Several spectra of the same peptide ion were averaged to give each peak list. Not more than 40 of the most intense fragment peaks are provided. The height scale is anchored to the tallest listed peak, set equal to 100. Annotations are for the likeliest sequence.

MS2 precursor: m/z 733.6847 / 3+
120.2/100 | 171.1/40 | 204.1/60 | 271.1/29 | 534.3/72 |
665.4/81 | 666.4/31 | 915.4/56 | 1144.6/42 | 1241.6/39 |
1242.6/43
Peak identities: {"b2": 171.1, "y2": 204.1, "a3 or y7-H2O³⁺": 271.1, "y5": 534.3, "y6": 665.4, "y6 isotope": 666.4, "y8": 915.4, "y11": 1144.6, "y12": 1241.6}
Putative IDs:
#1 VAQWMLQTPGATSYMGC[Carbamidomethyl]IGK	highly likely, 90%
PTMs: carbamidomethylation on C17; Calculated monoisotopic mass: 2198.0323 Da; Stretches of unproven order: V1-A2, Q3-T8, G10-T12, S13-Y14, G16-I18, G19-K20

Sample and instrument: This one is from Zea mays. Note that fragmentation was by HCD. Fragment tolerance: 0.5 m/z.